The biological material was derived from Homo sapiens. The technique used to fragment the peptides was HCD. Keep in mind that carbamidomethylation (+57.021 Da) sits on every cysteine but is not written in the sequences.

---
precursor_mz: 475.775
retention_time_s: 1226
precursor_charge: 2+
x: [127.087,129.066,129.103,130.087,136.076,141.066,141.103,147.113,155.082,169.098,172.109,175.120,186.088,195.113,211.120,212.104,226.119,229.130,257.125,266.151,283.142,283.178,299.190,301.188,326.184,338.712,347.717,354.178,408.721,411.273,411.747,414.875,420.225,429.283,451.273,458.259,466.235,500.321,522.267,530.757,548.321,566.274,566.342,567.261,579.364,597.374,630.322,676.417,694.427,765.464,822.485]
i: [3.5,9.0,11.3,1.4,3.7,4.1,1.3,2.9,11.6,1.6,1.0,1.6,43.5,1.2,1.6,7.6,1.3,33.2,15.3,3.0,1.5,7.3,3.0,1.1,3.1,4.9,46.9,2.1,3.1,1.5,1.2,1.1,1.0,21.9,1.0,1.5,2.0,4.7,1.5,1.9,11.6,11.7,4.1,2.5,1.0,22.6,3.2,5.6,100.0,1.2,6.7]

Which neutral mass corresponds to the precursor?
In daltons, 949.535, from (m/z − 1.00728) × 2.

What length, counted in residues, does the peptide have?
Peptide length = 11 residues.

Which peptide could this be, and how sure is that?
GAGAPPAPGKK - 99%

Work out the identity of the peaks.
694.427 = y7 | 347.717 = y7^2+ | 186.088 = b3 | 229.130 = a4 | 597.374 = y6 | 429.283 = y4 | 257.125 = b4 | 155.082 = int(PG) | 548.321 = int(PPAPGK) | 129.103 = y1-H2O | 129.066 = b2 | 283.178 = int(PGK) | 822.485 = y9 | 500.321 = y5 | 127.087 = int(PG-CO) | 326.184 = a5 | 299.190 = y6^2+ | 266.151 = int(APP) | 147.113 = y1 | 354.178 = b5 | 169.098 = int(AP) | 411.273 = y4-H2O | 522.267 = b7 | 130.087 = y1-NH3 | 226.119 = int(GAP) | 141.103 = int(AP-CO) | 411.747 = y9^2+ | 195.113 = int(PP) | 765.464 = y8 | 420.225 = int(PPAPG)

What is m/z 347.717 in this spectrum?
mz=347.717; ion=y7^2+; description=the last 7 residues (PPAPGKK), charge 2+